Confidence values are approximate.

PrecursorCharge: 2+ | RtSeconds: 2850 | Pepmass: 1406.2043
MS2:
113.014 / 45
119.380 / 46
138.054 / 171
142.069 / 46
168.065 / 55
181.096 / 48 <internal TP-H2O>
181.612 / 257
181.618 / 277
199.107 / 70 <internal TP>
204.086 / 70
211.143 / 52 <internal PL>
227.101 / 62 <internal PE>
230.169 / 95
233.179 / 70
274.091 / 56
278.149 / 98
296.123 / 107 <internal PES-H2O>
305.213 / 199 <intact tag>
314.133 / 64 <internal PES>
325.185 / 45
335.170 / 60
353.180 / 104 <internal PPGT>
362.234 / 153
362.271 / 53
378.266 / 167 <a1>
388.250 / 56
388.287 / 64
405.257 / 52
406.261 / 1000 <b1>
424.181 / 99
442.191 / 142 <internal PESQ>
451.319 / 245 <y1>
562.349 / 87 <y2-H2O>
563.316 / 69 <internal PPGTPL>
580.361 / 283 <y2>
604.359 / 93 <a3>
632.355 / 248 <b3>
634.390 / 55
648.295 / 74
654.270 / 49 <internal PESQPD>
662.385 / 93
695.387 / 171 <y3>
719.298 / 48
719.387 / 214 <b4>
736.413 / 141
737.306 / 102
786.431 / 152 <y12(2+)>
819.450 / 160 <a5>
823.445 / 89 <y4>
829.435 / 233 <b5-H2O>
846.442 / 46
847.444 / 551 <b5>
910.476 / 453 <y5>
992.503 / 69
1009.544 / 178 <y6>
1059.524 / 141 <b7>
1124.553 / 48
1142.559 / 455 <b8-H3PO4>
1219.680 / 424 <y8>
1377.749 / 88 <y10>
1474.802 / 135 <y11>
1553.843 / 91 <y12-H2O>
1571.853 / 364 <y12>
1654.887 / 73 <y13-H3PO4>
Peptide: [TMTpro]-TPESQPDT[Phospho]PPGTPLVSQDEK[TMTpro]
Chance of being right: 99%
Modified residues: a TMTpro tag on the N-terminus, phosphorylation on T8 and a TMTpro tag on K20 | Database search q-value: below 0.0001 | Protein: Bifunctional polynucleotide phosphatase/kinase (PNKP, Q96T60) | Organism: Homo sapiens | Neutral mass: 2810.394 Da

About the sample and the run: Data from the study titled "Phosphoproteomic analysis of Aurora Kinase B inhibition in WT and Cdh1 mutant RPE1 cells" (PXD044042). The origin of the sample is Homo sapiens. Recorded for this sample: strain: RPE1; material: cells; tmt mix: wild type and Cdh1 mutant, barasertib and untreated. Peptides were generated by digestion with trypsin. Spectra were acquired by HCD fragmentation; the instrument was Orbitrap Eclipse.